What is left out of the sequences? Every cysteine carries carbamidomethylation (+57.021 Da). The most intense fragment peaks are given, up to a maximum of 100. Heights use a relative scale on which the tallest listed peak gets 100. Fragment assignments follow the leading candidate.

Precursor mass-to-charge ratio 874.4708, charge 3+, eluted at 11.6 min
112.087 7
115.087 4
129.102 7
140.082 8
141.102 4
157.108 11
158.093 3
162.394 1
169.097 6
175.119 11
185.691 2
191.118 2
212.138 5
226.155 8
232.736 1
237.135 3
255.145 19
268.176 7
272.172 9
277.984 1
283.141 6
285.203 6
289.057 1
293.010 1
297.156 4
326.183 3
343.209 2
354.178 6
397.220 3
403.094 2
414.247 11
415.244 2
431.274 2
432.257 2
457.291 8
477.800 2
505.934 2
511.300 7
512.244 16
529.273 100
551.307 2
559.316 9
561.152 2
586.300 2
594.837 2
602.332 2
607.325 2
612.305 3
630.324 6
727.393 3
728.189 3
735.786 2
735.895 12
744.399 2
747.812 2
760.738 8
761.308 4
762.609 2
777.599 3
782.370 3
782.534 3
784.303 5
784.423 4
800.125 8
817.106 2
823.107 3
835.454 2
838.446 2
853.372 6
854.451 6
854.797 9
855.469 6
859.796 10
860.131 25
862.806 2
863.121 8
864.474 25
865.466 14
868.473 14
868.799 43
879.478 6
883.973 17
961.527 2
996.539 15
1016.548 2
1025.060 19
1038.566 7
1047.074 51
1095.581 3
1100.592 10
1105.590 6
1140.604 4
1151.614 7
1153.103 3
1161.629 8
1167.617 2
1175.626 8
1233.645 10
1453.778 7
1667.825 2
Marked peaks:
529.27	b4
1047.07	y22++
868.80	parent-NH3+++
864.47	y10
255.15	y2-NH3
883.97	y19++
512.24	b4-NH3
996.54	y21++
868.47	parent-H2O+++
735.90	y16++
414.25	b3
157.11	y1-H2O
175.12	y1
1100.59	y12-NH3
559.32	y12++
272.17	y2
226.16	internal-PK
1175.63	b24++
268.18	b2-NH3
1038.57	y22-NH3++
511.30	y5
112.09	imm(R-NH3)
1453.78	y16-NH3
1151.61	b10
354.18	internal-AQPG
630.32	b5
169.10	internal-PA
879.48	b16++
855.47	b7
283.14	internal-QPG
285.20	b2
297.16	internal-PAQ
141.10	internal-PA-CO
612.31	b5-H2O
326.18	y3-NH3
727.39	y16-NH3++
158.09	y1-NH3
397.22	b3-NH3
1095.58	b22-H2O++
835.45	y18++
594.84	y13++
838.45	b7-NH3
343.21	y3
Potential peptides:
- RKEDTPKPAQPGQAPRPAGGAPAAPR [0.99]
Molecular formula: C112H185N39O34 | Backbone bonds with an ion: 14 of 25 | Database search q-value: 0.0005

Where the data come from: The sample under study is from Arabidopsis thaliana. The sample: material: seedlings, 3 days old; strain: Col-0; genotype: pACTIN2::FLAG-eL18y transgenic; extract: anti-FLAG immunoprecipitate; method: in-gel digest, nanoLC-MS/MS Q Exactive. Digestion: trypsin. Precursor fragmentation: HCD.